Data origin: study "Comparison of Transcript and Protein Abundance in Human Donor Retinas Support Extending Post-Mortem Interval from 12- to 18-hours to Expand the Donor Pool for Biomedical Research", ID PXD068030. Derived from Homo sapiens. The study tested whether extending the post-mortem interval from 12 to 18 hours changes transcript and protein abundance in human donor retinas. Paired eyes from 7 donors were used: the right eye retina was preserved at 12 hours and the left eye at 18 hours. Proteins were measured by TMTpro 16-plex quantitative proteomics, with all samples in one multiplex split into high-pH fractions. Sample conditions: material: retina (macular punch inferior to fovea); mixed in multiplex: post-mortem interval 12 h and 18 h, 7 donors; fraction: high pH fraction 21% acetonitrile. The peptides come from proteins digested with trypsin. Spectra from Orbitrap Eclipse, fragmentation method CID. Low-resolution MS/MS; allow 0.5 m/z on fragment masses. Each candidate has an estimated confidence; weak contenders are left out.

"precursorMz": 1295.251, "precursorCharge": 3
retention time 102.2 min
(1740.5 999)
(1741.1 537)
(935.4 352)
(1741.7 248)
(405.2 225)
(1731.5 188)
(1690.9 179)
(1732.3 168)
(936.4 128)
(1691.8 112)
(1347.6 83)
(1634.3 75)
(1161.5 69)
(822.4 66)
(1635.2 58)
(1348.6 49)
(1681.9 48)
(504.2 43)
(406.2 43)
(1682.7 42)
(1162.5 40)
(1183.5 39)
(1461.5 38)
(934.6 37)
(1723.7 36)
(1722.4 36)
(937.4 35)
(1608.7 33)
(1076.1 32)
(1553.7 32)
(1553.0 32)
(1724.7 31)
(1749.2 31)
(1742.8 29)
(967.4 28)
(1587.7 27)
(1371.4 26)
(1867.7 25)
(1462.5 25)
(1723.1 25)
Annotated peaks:
ion	m/z
y4	405.2
y4 13C	406.2
y5	504.2
b4	822.4
b5	935.4
b5 13C	936.4
b16-18(2+)	1076.1
b7	1161.5
b7 13C	1162.5
b18-18(2+)	1183.5
b8	1347.6
b8 13C	1348.6
y13	1371.4
b9	1461.5
b9 13C	1462.5
y15	1587.7
b10	1608.7
b26(2+)	1634.3
b27(2+)	1690.9
b11	1723.7
b11 13C	1724.7
b28-18(2+)	1731.5
b28(2+)	1740.5
b13	1867.7
Call: (+304.21)-C(+57.02)VEELPEWNFDGSSTLQSEGSNSDMYLVPAAM(+15.99)
Estimated confidence: likely
Competing matches: (+304.21)-C(+57.02)VEELPEWNFDGSSTLQSEGSNSDMYLVP(+15.99)AAM (unlikely)